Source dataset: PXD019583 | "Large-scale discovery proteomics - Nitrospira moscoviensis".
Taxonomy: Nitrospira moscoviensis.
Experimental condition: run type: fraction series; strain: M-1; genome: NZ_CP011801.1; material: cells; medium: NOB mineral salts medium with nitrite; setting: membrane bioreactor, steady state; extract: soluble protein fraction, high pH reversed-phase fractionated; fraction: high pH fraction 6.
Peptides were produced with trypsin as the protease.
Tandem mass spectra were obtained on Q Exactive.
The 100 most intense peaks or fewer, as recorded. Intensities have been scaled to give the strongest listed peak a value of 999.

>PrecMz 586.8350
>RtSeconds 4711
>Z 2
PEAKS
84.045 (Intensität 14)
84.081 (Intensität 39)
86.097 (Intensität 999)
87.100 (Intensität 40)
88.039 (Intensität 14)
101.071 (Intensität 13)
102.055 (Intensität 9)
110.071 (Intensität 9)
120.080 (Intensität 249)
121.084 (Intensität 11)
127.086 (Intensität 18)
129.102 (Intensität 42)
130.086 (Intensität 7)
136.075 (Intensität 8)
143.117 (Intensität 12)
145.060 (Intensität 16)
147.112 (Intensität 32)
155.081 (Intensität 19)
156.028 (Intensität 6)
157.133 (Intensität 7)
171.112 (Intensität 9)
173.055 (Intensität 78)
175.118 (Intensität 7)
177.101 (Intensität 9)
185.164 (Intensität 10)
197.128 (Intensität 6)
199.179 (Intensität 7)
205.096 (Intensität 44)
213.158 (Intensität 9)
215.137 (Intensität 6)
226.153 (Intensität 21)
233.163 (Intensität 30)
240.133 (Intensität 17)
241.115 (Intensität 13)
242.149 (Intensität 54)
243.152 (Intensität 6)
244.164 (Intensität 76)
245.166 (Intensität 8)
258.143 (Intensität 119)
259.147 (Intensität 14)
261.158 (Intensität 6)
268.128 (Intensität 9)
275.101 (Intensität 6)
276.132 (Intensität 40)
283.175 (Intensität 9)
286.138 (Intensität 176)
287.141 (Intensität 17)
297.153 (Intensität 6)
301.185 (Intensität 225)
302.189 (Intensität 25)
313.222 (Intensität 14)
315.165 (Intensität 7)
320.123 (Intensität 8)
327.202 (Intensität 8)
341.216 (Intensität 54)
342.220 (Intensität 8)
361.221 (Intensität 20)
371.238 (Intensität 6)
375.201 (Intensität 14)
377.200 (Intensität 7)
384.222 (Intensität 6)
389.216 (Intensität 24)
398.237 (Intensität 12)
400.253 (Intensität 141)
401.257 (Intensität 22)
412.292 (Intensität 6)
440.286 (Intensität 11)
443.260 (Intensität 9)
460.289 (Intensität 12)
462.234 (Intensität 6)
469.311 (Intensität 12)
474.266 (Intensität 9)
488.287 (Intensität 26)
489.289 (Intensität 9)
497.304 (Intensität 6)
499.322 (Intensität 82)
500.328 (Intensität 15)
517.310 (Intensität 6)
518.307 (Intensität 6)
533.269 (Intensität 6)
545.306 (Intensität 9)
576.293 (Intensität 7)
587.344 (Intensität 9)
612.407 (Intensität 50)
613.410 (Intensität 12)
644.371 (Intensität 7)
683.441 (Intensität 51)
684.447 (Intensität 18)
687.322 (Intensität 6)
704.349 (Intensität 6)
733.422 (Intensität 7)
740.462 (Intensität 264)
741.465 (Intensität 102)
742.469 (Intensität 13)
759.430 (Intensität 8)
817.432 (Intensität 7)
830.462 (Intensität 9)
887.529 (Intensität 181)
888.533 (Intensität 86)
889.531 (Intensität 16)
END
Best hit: N(+0.98)GLFGAIVVGPK
Confidence in the match: almost certain, 98%
Mods: deamidation on N1
Precursor error: -4.0 ppm
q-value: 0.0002
Taxon: Nitrospira moscoviensis
Marked peaks: 147.112 = y1 +K; 244.164 = y2 +P; 301.185 = y3 +G; 400.253 = y4 +V; 499.322 = y5 +V; 612.407 = y6 +I; 683.441 = y7 +A; 740.462 = y8 +G; 887.529 = y9 +F; 173.055 = b2 +N(+0.98)G; 286.138 = b3 +L; 129.102 = y1-H2O; 130.086 = y1-NH3; 226.153 = y2-H2O; 283.175 = y3-H2O; 156.028 = b2-NH3; 268.128 = b3-H2O; 88.039 = a1; 145.060 = a2; 258.143 = a3; 127.086 = int(GP-CO); 143.117 = int(GL-CO); 155.081 = int(GP); 171.112 = int(GL); 177.101 = int(FG-CO); 185.164 = int(IV-CO); 205.096 = int(FG); 213.158 = int(IV); 233.163 = int(LF-CO); 242.149 = int(GAI); 261.158 = int(LF); 276.132 = int(FGA); 341.216 = int(GAIV); 375.201 = int(GLFG); 389.216 = int(LFGA); 84.081 = imm. K-NH3; 86.097 = imm. L/I; 120.080 = imm. F; 87.100 = imm. L/I isotope; 121.084 = imm. F isotope; 243.152 = int(GAI) isotope; 245.166 = y2 isotope; 259.147 = a3 isotope; 287.141 = b3 isotope; 302.189 = y3 isotope; 342.220 = int(GAIV) isotope; 401.257 = y4 isotope; 500.328 = y5 isotope; 613.410 = y6 isotope; 684.447 = y7 isotope; 741.465 = y8 isotope; 742.469 = y8 2nd isotope; 888.533 = y9 isotope; 889.531 = y9 2nd isotope